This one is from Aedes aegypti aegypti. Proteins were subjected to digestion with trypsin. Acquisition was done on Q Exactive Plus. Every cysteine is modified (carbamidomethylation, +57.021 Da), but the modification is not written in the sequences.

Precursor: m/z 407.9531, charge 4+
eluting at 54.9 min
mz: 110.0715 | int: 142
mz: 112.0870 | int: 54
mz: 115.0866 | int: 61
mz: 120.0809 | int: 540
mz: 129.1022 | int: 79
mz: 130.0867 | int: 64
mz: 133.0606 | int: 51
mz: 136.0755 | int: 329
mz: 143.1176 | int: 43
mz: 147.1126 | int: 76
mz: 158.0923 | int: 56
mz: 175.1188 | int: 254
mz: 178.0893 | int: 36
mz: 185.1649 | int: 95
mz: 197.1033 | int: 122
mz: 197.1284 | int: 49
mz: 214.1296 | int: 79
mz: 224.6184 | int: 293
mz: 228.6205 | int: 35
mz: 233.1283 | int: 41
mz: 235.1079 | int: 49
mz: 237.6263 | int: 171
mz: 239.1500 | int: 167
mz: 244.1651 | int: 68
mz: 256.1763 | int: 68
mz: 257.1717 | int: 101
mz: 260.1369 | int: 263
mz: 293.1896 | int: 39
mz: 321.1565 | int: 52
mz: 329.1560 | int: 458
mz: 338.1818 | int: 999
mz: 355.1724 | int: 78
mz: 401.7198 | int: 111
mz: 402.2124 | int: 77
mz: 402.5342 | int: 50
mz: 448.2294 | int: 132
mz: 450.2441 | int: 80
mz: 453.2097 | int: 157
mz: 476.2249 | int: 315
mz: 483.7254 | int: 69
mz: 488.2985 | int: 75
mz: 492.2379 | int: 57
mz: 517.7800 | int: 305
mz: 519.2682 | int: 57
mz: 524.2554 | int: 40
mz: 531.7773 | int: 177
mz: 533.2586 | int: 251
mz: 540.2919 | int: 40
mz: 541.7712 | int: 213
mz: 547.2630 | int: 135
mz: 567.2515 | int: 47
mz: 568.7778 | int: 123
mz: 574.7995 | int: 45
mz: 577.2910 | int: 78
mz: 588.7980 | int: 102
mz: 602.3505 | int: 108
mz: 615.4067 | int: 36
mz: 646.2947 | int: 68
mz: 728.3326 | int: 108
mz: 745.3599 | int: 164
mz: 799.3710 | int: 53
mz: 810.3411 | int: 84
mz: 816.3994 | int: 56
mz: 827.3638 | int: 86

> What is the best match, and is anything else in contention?
* GRDFAVRPYNDYR (confidence 99%)

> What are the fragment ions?
- y2, 338.18
- imm F, 120.08
- b3, 329.16
- imm Y, 136.08
- b4, 476.22
- y1, 175.12
- y8-NH3^2+, 533.26
- y8^2+, 541.77
- b9^2+, 531.78
- y3, 453.21
- b5, 547.26
- a4, 448.23
- y9-NH3^2+, 568.78
- b2-NH3, 197.10
- b7^2+, 401.72
- b10^2+, 588.80
- y6, 827.36
- y6-NH3, 810.34
- b8^2+, 450.24
- b2, 214.13
- y9^2+, 577.29
- y7-NH3^2+, 483.73
- VR internal, 256.18
- y7^2+, 492.24
- a5, 519.27
- y1-NH3, 158.09
- imm R-NH3, 112.09
- y2-NH3, 321.16
- y4, 567.25

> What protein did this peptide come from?
Chorion peroxidase (pxt, P82600), residues 634 to 646; it is shared, with other genes numbering 1.

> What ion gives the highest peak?
The signal at m/z 338.1818 corresponds to y2, namely the last 2 residues (YR), charge 1+.

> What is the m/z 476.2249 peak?
The ion b4 gives the peak at m/z 476.2249; it corresponds to the first 4 residues (GRDF), charge 1+.